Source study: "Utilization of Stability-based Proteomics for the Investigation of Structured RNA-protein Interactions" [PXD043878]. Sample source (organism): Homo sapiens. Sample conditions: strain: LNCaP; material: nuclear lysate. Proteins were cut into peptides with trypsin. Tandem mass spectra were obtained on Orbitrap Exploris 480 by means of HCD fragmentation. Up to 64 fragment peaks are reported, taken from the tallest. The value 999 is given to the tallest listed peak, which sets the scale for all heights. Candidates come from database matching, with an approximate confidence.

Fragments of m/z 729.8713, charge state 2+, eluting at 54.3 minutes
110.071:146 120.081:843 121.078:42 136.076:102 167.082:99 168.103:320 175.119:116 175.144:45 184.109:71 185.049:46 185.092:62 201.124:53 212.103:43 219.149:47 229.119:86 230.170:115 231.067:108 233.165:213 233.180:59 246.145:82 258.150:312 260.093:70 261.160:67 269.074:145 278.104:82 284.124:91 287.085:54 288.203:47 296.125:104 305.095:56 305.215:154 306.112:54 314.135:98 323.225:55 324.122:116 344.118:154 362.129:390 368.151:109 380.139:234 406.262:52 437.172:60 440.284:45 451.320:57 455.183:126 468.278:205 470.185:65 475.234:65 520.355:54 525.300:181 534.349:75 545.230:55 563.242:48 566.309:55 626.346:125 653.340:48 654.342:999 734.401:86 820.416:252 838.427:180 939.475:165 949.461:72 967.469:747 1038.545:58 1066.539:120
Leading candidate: [+304.2071]-YGEPSEVFIN
Posterior probability: 99%
Modified residues: a TMTpro tag on the N-terminus | Precursor mass error: -5.7 ppm | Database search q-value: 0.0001 | Taxon: Homo sapiens | Specificity: one end was not made by the enzyme | Residues whose order the peaks leave open: P4-S5, I9-N10
Ion assignments: 246.145 is y2 | 468.278 is b1 | 525.300 is b2 | 654.342 is b3 | 838.427 is b5 | 967.469 is b6 | 1066.539 is b7 | 229.119 is y2-NH3 | 820.416 is b5-H2O | 949.461 is b6-H2O | 440.284 is a1 | 626.346 is a3 | 939.475 is a6 | 1038.545 is a7 | 167.082 is int(PS-H2O) | 185.092 is int(PS) | 233.165 is int(FI-CO) | 261.160 is int(FI) | 284.124 is int(GEP) | 296.125 is int(EPS-H2O) | 314.135 is int(EPS) | 120.081 is imm F | 136.076 is imm Y | 305.215 is cleaved tag